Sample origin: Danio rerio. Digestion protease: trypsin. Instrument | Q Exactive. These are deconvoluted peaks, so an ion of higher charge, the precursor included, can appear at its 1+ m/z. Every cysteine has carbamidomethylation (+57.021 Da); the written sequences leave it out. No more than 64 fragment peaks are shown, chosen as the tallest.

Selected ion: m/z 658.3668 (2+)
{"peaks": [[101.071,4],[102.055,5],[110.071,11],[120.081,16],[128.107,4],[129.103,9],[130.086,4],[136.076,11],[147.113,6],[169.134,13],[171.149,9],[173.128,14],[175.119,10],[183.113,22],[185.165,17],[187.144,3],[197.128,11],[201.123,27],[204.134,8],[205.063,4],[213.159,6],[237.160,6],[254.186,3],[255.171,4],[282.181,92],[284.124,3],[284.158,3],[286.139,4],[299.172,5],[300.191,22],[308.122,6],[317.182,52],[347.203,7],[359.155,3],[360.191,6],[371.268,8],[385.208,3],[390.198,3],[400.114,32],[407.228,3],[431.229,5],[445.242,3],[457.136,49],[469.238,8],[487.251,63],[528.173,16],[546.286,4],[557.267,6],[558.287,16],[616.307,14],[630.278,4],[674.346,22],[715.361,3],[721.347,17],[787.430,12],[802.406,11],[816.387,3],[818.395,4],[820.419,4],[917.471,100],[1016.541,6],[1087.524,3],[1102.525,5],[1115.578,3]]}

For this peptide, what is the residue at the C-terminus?
Lysine [K].

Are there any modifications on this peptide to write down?
None.

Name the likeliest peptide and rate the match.
#1 VTVVPVYAPGEGK [0.99]

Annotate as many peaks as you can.
mz,ion
917.47,y9
282.18,b3-H2O
487.25,y5
201.12,b2
183.11,b2-H2O
300.19,b3
721.35,y7
558.29,y6
173.13,a2
169.13,internal VP-CO
136.08,immonium Y
802.41,y8-H2O
197.13,internal VP
129.10,y1-H2O
204.13,y2
469.24,y5-H2O
360.19,internal PVY
147.11,y1
1016.54,y10
431.23,internal PVYA
102.06,immonium E
820.42,y8
130.09,y1-NH3
390.20,y4
284.12,internal PGE

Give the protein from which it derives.
Collagen alpha-1(XII) chain (col12a1a, A0AB32TBL0), residues 1910 to 1922.

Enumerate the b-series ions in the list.
b2 and b3.